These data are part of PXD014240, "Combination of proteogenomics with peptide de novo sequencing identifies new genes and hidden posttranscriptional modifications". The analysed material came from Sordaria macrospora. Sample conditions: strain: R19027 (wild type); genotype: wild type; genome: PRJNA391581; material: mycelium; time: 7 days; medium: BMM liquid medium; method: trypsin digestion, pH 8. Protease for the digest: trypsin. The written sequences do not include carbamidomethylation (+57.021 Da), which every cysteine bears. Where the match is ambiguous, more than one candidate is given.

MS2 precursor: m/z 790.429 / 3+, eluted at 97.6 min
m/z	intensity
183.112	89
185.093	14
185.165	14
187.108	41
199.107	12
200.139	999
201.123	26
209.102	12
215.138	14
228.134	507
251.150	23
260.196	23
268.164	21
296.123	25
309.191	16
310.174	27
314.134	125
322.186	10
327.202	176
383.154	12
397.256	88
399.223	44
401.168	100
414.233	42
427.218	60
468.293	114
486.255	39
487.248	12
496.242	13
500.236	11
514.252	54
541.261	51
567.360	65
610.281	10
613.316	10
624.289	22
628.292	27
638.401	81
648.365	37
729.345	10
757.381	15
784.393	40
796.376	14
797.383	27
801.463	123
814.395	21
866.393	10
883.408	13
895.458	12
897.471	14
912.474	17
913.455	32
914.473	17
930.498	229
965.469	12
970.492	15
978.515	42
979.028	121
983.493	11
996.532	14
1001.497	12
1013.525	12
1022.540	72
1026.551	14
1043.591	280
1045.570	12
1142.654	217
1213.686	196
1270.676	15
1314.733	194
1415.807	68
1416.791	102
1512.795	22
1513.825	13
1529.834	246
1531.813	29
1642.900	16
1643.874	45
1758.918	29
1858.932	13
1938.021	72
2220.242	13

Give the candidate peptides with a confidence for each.
NIVSPTDINTTAVIEYAVAHLK
Chance of being right: 99%

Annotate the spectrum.
260.20 = y2, 397.26 = y3, 468.29 = y4, 567.36 = y5, 638.40 = y6, 801.46 = y7, 930.50 = y8, 1043.59 = y9, 1142.65 = y10, 1213.69 = y11, 1314.73 = y12, 1415.81 = y13, 1529.83 = y14, 1642.90 = y15, 978.52 = y18++, 228.13 = b2, 327.20 = b3, 414.23 = b4, 1026.55 = y9-NH3, 1512.80 = y14-NH3, 1938.02 = y18-H2O, 1013.53 = y19-NH3++, 309.19 = b3-H2O, 310.17 = b3-NH3, 200.14 = a2, 185.09 = SP internal, 187.11 = VS internal, 199.11 = PT internal, 209.10 = AH internal, 251.15 = HL internal, 296.12 = PTD-H2O internal, 314.13 = PTD internal, 322.19 = AHL internal, 401.17 = SPTD internal, 427.22 = PTDI internal, 541.26 = PTDIN internal

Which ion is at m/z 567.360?
At m/z 567.360 the ion is y5, which denotes the last 5 residues (VAHLK), charge 1+.